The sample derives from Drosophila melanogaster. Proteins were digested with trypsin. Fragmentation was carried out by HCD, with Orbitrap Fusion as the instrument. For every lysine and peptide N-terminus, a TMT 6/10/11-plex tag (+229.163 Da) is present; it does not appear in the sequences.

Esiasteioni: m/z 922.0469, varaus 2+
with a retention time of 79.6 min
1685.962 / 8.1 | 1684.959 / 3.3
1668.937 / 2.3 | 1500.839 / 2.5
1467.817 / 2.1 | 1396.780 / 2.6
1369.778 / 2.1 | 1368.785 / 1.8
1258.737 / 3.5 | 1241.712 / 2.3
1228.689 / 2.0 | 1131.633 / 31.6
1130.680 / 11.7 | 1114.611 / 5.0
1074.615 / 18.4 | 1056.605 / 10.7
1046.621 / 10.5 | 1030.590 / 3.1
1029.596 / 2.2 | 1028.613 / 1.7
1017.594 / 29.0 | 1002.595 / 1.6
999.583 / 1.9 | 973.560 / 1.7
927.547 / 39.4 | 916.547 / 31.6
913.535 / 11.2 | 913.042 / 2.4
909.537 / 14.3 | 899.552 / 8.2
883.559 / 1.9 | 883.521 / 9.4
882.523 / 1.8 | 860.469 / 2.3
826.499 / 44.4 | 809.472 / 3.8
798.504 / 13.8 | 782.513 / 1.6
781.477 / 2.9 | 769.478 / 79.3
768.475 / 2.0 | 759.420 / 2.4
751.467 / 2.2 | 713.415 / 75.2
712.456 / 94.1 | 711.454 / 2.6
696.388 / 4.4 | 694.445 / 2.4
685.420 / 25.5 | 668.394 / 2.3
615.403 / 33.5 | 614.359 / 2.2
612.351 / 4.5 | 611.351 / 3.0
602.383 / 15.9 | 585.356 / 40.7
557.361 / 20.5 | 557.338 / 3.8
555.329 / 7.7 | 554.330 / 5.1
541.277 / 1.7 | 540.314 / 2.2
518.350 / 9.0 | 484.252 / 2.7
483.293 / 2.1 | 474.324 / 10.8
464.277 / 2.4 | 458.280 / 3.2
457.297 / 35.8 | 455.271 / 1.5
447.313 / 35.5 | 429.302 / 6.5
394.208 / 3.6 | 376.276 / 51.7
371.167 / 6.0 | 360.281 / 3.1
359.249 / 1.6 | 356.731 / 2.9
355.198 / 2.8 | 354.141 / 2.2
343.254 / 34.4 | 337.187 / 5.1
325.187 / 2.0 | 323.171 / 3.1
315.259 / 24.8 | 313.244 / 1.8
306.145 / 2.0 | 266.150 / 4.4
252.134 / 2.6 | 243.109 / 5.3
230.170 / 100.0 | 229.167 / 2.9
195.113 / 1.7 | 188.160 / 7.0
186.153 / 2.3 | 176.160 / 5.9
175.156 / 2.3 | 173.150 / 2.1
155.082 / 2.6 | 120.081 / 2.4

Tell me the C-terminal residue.
It is lysine (K).

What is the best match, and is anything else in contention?
1) LNQQLTFGPPAAK (prob. 99%)

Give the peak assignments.
376.276: y_1, 447.313: y_2, 518.350: y_3, 615.403: y_4, 712.456: y_5, 769.478: y_6, 916.547: y_7, 1017.594: y_8, 1130.680: y_9, 1258.737: y_10, 1500.839: y_12, 343.254: b_1, 457.297: b_2, 585.356: b_3, 713.415: b_4, 826.499: b_5, 927.547: b_6, 1074.615: b_7, 1131.633: b_8, 1228.689: b_9, 1396.780: b_11, 1467.817: b_12, 359.249: y_1-NH3, 999.583: y_8-H2O, 1241.712: y_10-NH3, 1368.785: y_11-H2O, 1369.778: y_11-NH3, 696.388: b_4-NH3, 809.472: b_5-NH3, 909.537: b_6-H2O, 1056.605: b_7-H2O, 1114.611: b_8-NH3, 315.259: a_1, 429.302: a_2, 557.361: a_3, 685.420: a_4, 798.504: a_5, 899.552: a_6, 1046.621: a_7, 913.042: parent-H2O²⁺, 913.535: parent-NH3²⁺, 155.082: GP internal, 195.113: PP internal, 243.109: NQ internal, 252.134: GPP internal, 266.150: PPA internal, 306.145: TFG internal, 323.171: GPPA internal, 337.187: PPAA internal, 371.167: NQQ internal, 484.252: NQQL internal, 120.081: imm. F, 230.170: tag ion